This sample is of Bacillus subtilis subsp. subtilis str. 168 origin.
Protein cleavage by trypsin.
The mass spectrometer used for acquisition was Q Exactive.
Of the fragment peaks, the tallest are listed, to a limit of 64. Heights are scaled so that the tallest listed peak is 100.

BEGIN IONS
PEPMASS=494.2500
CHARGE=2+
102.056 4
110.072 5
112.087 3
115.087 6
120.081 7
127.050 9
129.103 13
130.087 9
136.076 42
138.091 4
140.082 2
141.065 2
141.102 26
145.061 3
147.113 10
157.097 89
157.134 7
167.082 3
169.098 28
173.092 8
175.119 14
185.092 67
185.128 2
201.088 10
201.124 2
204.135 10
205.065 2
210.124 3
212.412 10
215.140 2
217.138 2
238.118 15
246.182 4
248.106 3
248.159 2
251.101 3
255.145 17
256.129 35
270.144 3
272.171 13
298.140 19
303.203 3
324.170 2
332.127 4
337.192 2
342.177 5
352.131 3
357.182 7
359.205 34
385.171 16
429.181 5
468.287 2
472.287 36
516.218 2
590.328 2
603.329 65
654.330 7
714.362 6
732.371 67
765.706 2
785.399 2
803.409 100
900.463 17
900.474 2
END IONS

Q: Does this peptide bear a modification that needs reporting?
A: No, none.

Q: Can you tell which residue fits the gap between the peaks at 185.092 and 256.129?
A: Gap: 71.037 | Match: alanine (A) | Residue mass: 71.037

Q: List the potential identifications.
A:
#1 SPAEMLSPR - very high

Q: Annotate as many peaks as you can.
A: 102.056 is imm(E); 112.087 is imm(R-NH3); 141.102 is int. PA-CO; 157.097 is a2; 167.082 is b2-H2O; 169.098 is int. PA; 173.092 is int. AE-CO; 175.119 is y1; 185.092 is b2; 201.088 is int. AE; 201.124 is int. LS; 238.118 is b3-H2O; 255.145 is y2-NH3; 256.129 is b3; 272.171 is y2; 298.140 is int. PAE; 332.127 is int. AEM; 342.177 is y3-NH3; 359.205 is y3; 385.171 is b4; 429.181 is int. PAEM; 472.287 is y4; 516.218 is b5; 603.329 is y5; 714.362 is y6-H2O; 732.371 is y6; 785.399 is y7-H2O; 803.409 is y7; 900.463 is y8

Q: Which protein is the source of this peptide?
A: Uncharacterized protein YqkB (yqkB, P54565), residues 93 to 101.

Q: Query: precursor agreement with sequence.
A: Calculation gives m/z 494.2500, hence an error of -0.1 ppm.

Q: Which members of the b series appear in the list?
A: b2, b3, b4 and b5.

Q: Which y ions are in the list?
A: y1, y2, y3, y4, y5, y6, y7 and y8.